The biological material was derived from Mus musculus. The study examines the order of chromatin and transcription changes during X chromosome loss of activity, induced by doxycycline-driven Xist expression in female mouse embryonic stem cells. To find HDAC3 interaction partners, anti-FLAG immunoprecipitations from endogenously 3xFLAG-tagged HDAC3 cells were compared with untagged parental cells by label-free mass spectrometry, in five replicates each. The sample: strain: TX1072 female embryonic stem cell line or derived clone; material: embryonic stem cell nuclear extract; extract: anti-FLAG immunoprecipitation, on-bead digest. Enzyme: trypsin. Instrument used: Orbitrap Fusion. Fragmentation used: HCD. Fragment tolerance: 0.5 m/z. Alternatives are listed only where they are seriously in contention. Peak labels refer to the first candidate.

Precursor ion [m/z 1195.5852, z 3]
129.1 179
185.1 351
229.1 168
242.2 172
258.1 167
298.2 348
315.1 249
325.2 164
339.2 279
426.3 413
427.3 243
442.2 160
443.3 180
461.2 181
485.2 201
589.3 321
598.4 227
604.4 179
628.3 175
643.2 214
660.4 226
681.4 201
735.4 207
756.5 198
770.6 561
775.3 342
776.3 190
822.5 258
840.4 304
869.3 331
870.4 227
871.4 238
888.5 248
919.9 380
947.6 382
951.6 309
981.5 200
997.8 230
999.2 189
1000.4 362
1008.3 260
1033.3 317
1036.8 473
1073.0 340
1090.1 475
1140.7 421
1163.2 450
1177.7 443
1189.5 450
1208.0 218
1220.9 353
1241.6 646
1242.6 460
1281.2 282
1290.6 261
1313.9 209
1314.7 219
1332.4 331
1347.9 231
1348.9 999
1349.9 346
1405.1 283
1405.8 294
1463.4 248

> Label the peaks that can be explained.
442.2,y(4)
598.4,y(5) +R
735.4,y(6) +H
822.5,y(7) +S
951.6,y(8) +E
1177.7,y(10) +LL
869.3,y(15)^2+
919.9,y(16)^2+ +T
1405.8,y(26)^2+
1463.4,y(27)^2+ +D
185.1,b(2) +SP
298.2,b(3) +L
426.3,b(4) +Q
589.3,b(5) +Y
660.4,b(6) +A
775.3,b(7) +D
888.5,b(8) +I
229.1,y(2)-17
871.4,b(8)-17
1189.5,precursor-18^3+
776.3,b(7) M+1

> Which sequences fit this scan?
SPLQYADICPDPSASCVTGFNQILLESHRPVQV (prob. 0.99)

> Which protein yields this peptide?
Unconventional myosin-XIX (Myo19, Q5SV80), residues 931 to 963.